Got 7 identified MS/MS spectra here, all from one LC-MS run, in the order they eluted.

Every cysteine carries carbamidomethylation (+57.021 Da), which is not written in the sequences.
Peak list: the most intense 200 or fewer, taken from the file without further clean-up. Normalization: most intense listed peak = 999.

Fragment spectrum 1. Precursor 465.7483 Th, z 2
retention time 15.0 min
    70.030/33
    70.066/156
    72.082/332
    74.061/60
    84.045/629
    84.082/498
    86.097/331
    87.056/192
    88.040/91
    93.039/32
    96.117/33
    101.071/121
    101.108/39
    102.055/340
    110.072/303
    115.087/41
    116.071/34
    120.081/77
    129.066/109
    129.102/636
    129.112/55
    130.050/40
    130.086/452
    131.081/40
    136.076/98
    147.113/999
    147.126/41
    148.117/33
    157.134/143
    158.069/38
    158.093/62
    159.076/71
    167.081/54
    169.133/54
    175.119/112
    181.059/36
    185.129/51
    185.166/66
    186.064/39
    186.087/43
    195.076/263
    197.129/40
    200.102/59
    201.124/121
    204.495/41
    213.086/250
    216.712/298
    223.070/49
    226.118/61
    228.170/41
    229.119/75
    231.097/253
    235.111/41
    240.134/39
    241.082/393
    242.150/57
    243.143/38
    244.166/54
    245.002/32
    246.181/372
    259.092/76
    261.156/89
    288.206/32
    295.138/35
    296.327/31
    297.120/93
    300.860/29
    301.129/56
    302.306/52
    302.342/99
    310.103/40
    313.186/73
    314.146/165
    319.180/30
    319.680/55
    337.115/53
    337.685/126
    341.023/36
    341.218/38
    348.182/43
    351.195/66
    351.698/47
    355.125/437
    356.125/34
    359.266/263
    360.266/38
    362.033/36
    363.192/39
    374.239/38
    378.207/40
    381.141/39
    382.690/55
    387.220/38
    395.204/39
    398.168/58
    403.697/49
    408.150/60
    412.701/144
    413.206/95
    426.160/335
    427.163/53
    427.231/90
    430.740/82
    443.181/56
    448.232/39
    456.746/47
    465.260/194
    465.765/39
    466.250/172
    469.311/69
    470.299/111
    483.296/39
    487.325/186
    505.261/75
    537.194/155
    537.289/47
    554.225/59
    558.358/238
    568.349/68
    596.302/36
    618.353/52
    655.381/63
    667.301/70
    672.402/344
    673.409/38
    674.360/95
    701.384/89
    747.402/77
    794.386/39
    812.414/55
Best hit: EENAQLVK
Probability: 99%
Residues whose order the peaks leave open: none
Fragment assignments:
mz,ion
72.082,V immonium
84.045,E-H2O immonium
84.082,K-NH3 immonium
86.097,L/I immonium
87.056,N immonium
101.071,Q immonium
101.108,K immonium
102.055,a1
129.102,y1-H2O
130.086,y1-NH3
147.113,y1
148.117,y1 M+1
158.093,NA-CO internal
186.087,NA internal
200.102,AQ internal
228.170,y2-H2O
231.097,a2
241.082,b2-H2O
242.150,QL internal
244.166,y4++
246.181,y2
259.092,b2
313.186,AQL internal
314.146,NAQ internal
341.218,QLV internal
355.125,b3-H2O
356.125,b3-H2O M+1
359.266,y3
360.266,y3 M+1
426.160,b4-H2O
427.163,b4-H2O M+1
427.231,NAQL internal
456.746,precursor-H2O++
469.311,y4-H2O
470.299,y4-NH3
487.325,y4
554.225,b5-H2O
558.358,y5
655.381,y6-NH3
667.301,b6-H2O
672.402,y6
673.409,y6 M+1

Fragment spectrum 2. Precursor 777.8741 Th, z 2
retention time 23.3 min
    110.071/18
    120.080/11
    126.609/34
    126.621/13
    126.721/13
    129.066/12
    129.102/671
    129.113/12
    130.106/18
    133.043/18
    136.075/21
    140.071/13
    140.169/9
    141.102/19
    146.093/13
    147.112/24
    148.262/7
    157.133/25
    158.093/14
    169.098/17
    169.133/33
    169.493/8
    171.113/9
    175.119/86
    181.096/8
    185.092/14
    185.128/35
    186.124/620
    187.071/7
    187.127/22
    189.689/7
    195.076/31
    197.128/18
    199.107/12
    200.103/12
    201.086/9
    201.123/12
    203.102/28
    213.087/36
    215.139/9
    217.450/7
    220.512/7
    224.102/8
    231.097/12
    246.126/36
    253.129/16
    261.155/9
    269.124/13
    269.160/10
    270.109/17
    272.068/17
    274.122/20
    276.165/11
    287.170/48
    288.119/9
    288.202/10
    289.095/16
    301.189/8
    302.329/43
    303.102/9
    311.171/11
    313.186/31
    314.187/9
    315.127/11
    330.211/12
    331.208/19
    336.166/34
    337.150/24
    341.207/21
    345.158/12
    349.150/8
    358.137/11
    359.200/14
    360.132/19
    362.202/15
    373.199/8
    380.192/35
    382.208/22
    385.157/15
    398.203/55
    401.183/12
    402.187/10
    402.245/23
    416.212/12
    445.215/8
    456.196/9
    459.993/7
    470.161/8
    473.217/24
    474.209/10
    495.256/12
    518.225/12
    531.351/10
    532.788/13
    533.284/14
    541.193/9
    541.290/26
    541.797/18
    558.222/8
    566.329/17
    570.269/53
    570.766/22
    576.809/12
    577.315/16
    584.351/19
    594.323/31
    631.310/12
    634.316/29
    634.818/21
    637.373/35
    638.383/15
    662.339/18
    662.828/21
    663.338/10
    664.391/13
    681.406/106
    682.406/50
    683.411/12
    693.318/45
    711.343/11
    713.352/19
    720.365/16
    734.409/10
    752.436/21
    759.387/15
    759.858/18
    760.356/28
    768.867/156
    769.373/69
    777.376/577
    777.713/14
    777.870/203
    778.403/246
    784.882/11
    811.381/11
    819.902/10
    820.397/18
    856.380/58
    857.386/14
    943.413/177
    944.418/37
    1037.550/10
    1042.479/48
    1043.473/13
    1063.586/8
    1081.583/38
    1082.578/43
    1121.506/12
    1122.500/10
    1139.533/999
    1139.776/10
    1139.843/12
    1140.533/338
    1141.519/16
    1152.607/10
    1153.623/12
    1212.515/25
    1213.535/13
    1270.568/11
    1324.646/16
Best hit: ETGKPVSYCMAGVR
Probability: 99%
Residues whose order the peaks leave open: G12-V13
Fragment assignments:
mz,ion
129.066,AG internal
129.113,R immonium
133.043,C(cam) immonium
136.075,Y immonium
158.093,y1-NH3
169.133,PV-CO internal
175.119,y1
186.124,GK internal
187.127,GK internal M+1
197.128,PV internal
203.102,a2
213.087,b2-H2O
231.097,b2
269.160,TGK-H2O internal
270.109,b3-H2O
287.170,TGK internal
288.119,b3
331.208,y3
398.203,b4-H2O
402.245,y4
416.212,b4
495.256,b5-H2O
533.284,y5
570.269,y10++
570.766,y10++ M+1
594.323,b6-H2O
634.316,y11++
634.818,y11++ M+1
662.828,y12++
693.318,y6
713.352,y13++
768.867,precursor-H2O++
769.373,precursor-H2O++ M+1
777.870,precursor++
856.380,y7
857.386,y7 M+1
943.413,y8
944.418,y8 M+1
1042.479,y9
1043.473,y9 M+1
1139.533,y10
1140.533,y10 M+1
1324.646,y12

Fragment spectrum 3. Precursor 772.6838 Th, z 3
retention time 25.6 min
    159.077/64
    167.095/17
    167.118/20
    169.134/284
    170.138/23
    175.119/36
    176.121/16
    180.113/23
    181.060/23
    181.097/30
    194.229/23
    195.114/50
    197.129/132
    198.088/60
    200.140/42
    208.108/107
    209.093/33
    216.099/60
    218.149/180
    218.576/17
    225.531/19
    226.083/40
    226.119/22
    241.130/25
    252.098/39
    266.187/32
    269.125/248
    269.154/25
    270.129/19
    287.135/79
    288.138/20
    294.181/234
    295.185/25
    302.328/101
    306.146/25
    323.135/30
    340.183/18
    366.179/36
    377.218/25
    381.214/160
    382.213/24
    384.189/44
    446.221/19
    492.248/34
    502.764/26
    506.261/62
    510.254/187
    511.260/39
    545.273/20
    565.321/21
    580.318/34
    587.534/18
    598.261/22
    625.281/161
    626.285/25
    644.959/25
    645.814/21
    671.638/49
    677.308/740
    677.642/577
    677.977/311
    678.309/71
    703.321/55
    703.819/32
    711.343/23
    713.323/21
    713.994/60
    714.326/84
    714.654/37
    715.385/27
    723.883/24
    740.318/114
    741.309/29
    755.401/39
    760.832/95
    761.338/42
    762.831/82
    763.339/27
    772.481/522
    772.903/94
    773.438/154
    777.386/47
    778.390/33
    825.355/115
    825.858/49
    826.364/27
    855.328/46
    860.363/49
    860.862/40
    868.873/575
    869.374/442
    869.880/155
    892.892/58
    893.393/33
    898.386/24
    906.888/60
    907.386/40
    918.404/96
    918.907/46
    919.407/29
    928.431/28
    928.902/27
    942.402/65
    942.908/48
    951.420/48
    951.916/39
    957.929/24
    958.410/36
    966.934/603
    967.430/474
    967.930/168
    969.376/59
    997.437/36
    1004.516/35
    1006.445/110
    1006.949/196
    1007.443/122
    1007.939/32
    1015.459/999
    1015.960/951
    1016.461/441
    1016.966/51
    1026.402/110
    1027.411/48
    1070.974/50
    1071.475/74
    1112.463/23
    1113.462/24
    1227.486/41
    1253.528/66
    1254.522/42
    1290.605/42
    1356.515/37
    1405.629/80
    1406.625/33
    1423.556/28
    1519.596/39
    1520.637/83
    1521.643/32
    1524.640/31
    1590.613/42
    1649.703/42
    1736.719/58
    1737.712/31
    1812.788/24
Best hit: ASQPPVPDRDNLGNDDDEYAK
Probability: 99%
Residues whose order the peaks leave open: A1-S2, P7-D8, R9-D10, N11-L12, A20-K21
Fragment assignments:
mz,ion
159.077,b2
167.118,PP-CO internal
169.134,PV-CO internal
170.138,PV-CO internal M+1
195.114,PP internal
197.129,PV internal
198.088,SQ-H2O internal
200.140,y2-H2O
216.099,SQ internal
218.149,y2
226.119,QP internal
269.125,b3-H2O
270.129,b3-H2O M+1
287.135,b3
288.138,b3 M+1
294.181,PPV internal
295.185,PPV internal M+1
366.179,b4-H2O
381.214,y3
384.189,b4
492.248,y4-H2O
506.261,PPVPD internal
510.254,y4
511.260,y4 M+1
580.318,b6
598.261,PDRDN internal
625.281,y5
626.285,y5 M+1
645.814,b12++
677.308,y18+++
677.642,y18+++ M+1
677.977,y18+++ M+2
678.309,y18+++ M+3
711.343,PDRDNL internal
740.318,y6
762.831,y13++
763.339,y13++ M+1
855.328,y7
860.363,y15-NH3++
860.862,y15-NH3++ M+1
868.873,y15++
869.374,y15++ M+1
869.880,y15++ M+2
918.404,y16++
918.907,y16++ M+1
919.407,y16++ M+2
957.929,y17-H2O++
958.410,y17-NH3++
966.934,y17++
967.430,y17++ M+1
967.930,y17++ M+2
969.376,y8
1006.445,y18-H2O++
1006.949,y18-NH3++
1007.443,y18-NH3++ M+1
1007.939,y18-NH3++ M+2
1015.459,y18++
1015.960,y18++ M+1
1016.461,y18++ M+2
1016.966,y18++ M+3
1026.402,y9
1027.411,y9 M+1
1070.974,y19-NH3++
1071.475,y19-NH3++ M+1
1253.528,y11
1254.522,y11 M+1
1524.640,y13
1736.719,y15
1737.712,y15 M+1

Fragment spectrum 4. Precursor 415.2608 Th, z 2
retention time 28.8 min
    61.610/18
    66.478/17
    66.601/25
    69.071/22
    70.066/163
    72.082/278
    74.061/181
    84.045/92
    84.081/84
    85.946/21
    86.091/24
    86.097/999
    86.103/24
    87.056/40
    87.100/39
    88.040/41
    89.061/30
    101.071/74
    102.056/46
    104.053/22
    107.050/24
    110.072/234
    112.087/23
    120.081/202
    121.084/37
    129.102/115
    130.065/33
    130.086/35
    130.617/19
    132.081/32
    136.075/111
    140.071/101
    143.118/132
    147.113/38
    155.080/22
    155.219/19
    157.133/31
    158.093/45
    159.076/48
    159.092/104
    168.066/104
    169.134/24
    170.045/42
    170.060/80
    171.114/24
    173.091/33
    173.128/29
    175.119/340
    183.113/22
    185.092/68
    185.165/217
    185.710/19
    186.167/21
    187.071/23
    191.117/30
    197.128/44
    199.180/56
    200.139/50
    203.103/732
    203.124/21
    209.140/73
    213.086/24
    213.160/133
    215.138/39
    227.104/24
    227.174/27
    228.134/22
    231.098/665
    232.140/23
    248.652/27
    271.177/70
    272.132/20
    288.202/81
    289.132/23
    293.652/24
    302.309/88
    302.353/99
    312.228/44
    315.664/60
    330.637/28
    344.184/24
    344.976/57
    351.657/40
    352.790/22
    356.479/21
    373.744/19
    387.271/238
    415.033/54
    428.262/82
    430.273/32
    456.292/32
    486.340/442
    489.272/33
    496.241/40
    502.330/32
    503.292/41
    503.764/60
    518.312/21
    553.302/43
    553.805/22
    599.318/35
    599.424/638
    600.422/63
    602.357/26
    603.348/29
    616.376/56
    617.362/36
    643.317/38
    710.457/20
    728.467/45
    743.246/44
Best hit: TEIVVLR
Probability: 99%
Residues whose order the peaks leave open: none
Fragment assignments:
mz,ion
72.082,V immonium
74.061,a1
84.045,E-H2O immonium
86.097,L/I immonium
87.100,L/I immonium M+1
102.056,E immonium
112.087,R-NH3 immonium
158.093,y1-NH3
175.119,y1
185.165,IV-CO internal
186.167,IV-CO internal M+1
203.103,a2
213.086,b2-H2O
213.160,IV internal
231.098,b2
271.177,y2-NH3
288.202,y2
312.228,IVV internal
344.184,b3
387.271,y3
486.340,y4
599.424,y5
600.422,y5 M+1
710.457,y6-H2O
728.467,y6

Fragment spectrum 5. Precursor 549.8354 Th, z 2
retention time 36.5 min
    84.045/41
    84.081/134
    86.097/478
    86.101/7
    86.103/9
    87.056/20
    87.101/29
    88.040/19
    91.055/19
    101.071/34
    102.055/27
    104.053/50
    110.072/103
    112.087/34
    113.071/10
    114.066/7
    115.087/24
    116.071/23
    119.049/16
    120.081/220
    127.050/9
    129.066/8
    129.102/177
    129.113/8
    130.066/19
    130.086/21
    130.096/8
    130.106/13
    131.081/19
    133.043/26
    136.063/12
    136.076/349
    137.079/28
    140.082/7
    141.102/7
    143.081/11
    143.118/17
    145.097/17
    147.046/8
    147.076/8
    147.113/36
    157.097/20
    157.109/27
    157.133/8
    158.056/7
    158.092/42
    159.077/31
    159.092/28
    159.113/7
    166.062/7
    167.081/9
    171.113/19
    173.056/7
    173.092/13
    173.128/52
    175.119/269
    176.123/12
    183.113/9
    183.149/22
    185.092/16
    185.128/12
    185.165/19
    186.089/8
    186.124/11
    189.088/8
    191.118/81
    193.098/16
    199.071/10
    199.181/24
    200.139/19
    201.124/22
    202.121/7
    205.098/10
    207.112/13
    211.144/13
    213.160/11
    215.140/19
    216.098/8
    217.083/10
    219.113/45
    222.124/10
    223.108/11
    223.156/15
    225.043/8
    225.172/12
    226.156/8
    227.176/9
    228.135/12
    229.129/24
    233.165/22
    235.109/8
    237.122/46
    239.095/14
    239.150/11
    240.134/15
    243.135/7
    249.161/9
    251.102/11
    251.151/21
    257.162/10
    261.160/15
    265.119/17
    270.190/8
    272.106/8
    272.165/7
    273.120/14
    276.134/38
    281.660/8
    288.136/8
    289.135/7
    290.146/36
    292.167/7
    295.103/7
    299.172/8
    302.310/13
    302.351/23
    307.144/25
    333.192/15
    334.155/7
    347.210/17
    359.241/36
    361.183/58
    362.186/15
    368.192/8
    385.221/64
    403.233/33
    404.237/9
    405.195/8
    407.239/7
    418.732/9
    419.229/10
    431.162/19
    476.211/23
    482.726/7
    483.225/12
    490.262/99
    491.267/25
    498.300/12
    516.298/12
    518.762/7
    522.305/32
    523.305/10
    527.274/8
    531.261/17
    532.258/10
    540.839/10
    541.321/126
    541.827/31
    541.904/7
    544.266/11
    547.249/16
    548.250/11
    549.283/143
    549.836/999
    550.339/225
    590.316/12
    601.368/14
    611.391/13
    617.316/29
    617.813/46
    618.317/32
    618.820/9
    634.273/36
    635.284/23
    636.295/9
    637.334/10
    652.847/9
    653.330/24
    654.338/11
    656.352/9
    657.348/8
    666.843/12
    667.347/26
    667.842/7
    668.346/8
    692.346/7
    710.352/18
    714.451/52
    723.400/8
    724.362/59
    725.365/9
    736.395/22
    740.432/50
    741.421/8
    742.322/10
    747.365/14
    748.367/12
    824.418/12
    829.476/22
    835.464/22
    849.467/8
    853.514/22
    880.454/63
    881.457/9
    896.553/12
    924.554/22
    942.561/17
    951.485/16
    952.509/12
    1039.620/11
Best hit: RLDLIEIAR
Probability: 99%
Residues whose order the peaks leave open: none
Fragment assignments:
mz,ion
84.045,E-H2O immonium
86.097,L/I immonium
88.040,D immonium
102.055,E immonium
112.087,R-NH3 immonium
129.113,a1
157.109,y1-H2O
158.092,y1-NH3
175.119,y1
176.123,y1 M+1
229.129,y2-NH3
270.190,b2
359.241,y3
368.192,b3-NH3
385.221,b3
498.300,b4
541.321,precursor-NH3++
541.827,precursor-NH3++ M+1
549.836,precursor++
550.339,precursor++ M+1
601.368,y5
611.391,b5
714.451,y6
723.400,b6-NH3
740.432,b6
829.476,y7
853.514,b7
896.553,a8
924.554,b8
942.561,y8

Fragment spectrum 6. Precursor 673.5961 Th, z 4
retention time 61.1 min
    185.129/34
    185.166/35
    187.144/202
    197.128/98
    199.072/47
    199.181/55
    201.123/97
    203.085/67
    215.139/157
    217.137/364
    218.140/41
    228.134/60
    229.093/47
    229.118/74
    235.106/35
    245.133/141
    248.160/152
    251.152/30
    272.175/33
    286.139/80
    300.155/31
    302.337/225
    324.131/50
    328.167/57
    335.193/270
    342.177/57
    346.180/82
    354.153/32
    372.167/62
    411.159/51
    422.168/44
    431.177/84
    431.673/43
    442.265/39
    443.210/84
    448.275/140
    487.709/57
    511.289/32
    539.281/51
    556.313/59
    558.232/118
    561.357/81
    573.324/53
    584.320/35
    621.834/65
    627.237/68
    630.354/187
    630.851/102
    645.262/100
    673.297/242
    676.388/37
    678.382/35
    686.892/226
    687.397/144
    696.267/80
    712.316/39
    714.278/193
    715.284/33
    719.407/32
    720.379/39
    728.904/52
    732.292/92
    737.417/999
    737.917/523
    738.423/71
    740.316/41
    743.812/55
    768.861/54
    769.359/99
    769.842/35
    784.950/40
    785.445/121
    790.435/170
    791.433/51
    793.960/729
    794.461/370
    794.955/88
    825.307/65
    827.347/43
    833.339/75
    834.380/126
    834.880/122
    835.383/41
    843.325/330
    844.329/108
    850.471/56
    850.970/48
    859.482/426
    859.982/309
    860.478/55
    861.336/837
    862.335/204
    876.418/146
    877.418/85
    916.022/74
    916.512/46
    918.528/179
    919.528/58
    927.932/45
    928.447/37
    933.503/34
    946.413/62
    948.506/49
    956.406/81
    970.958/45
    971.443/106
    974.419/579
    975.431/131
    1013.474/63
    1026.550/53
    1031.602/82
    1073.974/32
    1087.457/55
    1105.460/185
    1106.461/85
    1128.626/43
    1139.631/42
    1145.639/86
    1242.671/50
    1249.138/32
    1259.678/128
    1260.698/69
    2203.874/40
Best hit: FSHADSSEIMITLNNLKNDILSTK
Probability: 99%
Residues whose order the peaks leave open: F1-S2, T23-K24
Fragment assignments:
mz,ion
187.144,IT-CO internal
197.128,IT-H2O internal
201.123,LS internal
215.139,IT internal
217.137,IM-CO internal
218.140,IM-CO internal M+1
228.134,LN internal
229.093,NN internal
229.118,DI internal
235.106,b2
245.133,IM internal
248.160,y2
272.175,y5-H2O++
324.131,HAD internal
328.167,MIT-H2O internal
335.193,y3
342.177,LNN internal
346.180,MIT internal
354.153,b3-H2O
372.167,b3
411.159,SHAD internal
422.168,b8-H2O++
431.177,b8++
442.265,ITLN internal
443.210,b4
448.275,y4
487.709,b9++
558.232,b5
561.357,y5
573.324,y10++
621.834,y11-NH3++
630.354,y11++
630.851,y11++ M+1
645.262,b6
676.388,y6
678.382,y12-NH3++
686.892,y12++
687.397,y12++ M+1
714.278,b7-H2O
715.284,b7-H2O M+1
728.904,y13-NH3++
732.292,b7
737.417,y13++
737.917,y13++ M+1
738.423,y13++ M+2
784.950,y14-H2O++
785.445,y14-NH3++
790.435,y7
791.433,y7 M+1
793.960,y14++
794.461,y14++ M+1
833.339,a8
843.325,b8-H2O
844.329,b8-H2O M+1
850.471,y15-H2O++
850.970,y15-H2O++ M+1
859.482,y15++
859.982,y15++ M+1
860.478,y15++ M+2
861.336,b8
862.335,b8 M+1
916.022,y16++
918.528,y8
919.528,y8 M+1
956.406,b9-H2O
974.419,b9
1031.602,y9
1087.457,b10-H2O
1105.460,b10
1106.461,b10 M+1
1128.626,y10-NH3
1145.639,y10
1242.671,y11-NH3
1259.678,y11

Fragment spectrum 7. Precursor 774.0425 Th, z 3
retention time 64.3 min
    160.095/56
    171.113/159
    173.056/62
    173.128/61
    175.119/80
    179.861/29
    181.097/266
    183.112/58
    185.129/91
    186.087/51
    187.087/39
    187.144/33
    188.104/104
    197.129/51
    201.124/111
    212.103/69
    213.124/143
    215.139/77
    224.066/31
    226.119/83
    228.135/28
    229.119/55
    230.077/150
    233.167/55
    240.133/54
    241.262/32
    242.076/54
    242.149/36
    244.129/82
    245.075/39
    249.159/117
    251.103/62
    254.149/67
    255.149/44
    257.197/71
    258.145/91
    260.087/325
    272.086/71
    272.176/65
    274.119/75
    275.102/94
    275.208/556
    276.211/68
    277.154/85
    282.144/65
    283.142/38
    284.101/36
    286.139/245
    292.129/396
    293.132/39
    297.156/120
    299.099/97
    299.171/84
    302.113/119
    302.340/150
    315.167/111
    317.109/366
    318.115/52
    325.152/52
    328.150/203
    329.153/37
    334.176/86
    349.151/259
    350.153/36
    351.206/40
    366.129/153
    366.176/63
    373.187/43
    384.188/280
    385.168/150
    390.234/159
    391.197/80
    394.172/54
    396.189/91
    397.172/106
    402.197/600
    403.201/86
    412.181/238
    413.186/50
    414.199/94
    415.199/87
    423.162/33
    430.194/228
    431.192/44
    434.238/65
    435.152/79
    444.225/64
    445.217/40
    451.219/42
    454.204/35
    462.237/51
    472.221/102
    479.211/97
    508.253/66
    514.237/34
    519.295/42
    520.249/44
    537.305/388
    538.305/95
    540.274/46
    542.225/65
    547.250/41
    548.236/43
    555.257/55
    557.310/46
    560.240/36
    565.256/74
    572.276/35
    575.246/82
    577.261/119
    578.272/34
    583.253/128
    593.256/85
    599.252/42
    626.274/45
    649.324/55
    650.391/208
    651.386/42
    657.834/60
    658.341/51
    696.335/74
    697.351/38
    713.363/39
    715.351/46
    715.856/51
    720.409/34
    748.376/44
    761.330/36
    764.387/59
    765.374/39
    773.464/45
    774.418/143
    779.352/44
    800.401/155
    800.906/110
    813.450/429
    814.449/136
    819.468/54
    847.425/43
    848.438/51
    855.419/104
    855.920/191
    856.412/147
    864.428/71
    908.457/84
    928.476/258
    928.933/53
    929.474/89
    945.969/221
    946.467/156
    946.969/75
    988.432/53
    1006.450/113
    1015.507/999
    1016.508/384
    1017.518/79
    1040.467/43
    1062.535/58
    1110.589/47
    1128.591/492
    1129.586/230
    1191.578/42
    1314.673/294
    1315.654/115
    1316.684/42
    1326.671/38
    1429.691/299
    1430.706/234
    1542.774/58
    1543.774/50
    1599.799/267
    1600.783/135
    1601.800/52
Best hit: SGDGLYQGLDWLSDYIFDKK
Probability: 99%
Residues whose order the peaks leave open: S1-D3
Fragment assignments:
mz,ion
171.113,GL internal
173.056,GD internal
173.128,LS-CO internal
183.112,LS-H2O internal
186.087,QG internal
201.124,LS internal
229.119,LD internal
230.077,GDG internal
242.076,b3-H2O
244.129,DK internal
249.159,LY-CO internal
257.197,y2-H2O
260.087,b3
274.119,DW-CO internal
275.208,y2
276.211,y2 M+1
277.154,LY internal
286.139,DGL internal
292.129,YQ internal
293.132,YQ internal M+1
299.099,b4-H2O
299.171,QGL internal
302.113,DW internal
317.109,b4
318.115,b4 M+1
334.176,GLY internal
349.151,YQG internal
350.153,YQG internal M+1
366.129,SDY internal
390.234,y3
391.197,FDK internal
402.197,a5
403.201,a5 M+1
412.181,b5-H2O
413.186,b5-H2O M+1
414.199,QGLD internal
415.199,LDW internal
430.194,b5
462.237,GLYQ internal
472.221,GLDW internal
479.211,LSDY internal
508.253,y8++
519.295,y4-H2O
537.305,y4
538.305,y4 M+1
575.246,b6-H2O
593.256,b6
649.324,y10-NH3++
650.391,y5
657.834,y10++
658.341,y10++ M+1
715.351,y11++
715.856,y11++ M+1
800.401,y13++
800.906,y13++ M+1
813.450,y6
814.449,y6 M+1
855.419,y14-H2O++
855.920,y14-NH3++
864.428,y14++
928.476,y7
929.474,y7 M+1
945.969,y15++
946.467,y15++ M+1
946.969,y15++ M+2
988.432,b10-H2O
1006.450,b10
1015.507,y8
1016.508,y8 M+1
1017.518,y8 M+2
1110.589,y9-H2O
1128.591,y9
1129.586,y9 M+1
1314.673,y10
1429.691,y11
1430.706,y11 M+1
1542.774,y12
1543.774,y12 M+1
1599.799,y13

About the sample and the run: Sample from Giardia duodenalis assemblage B. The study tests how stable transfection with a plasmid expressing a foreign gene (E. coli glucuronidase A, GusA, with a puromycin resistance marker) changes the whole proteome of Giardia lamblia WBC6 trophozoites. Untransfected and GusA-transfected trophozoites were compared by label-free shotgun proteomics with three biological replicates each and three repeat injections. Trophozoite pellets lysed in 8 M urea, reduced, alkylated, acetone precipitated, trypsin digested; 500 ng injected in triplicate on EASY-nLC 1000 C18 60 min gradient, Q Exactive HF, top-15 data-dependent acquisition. Experimental condition: strain: WBC6; material: trophozoites; genotype: wild type (untransfected); medium: modified TYI-S-33. enzyme=trypsin. Data were collected with HCD fragmentation on Q Exactive HF.